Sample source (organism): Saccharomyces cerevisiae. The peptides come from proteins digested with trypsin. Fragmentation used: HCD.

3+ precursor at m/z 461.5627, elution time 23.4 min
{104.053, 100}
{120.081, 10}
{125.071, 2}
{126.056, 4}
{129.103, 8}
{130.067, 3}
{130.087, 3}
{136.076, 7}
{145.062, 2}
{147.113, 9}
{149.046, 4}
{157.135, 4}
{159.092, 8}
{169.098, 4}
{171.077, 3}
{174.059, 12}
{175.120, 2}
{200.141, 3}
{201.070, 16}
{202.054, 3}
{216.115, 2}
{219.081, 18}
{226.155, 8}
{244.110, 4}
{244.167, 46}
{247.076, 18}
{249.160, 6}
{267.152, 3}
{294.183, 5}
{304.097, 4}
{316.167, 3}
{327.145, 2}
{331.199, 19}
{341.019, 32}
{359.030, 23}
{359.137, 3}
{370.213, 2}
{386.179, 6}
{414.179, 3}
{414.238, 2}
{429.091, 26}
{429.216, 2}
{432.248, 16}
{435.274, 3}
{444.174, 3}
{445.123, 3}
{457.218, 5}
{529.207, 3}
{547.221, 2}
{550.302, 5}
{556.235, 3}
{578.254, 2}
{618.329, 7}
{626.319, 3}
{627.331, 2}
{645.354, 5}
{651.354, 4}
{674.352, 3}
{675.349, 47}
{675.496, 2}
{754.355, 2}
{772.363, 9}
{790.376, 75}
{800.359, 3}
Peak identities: 120.081 Imm-F, 386.179 b3, 550.302 y4, 457.218 b4, 651.354 y5, 435.274 y3, 175.120 y1
Peptide: RDNASSTTDIFR
Estimated probability: 75%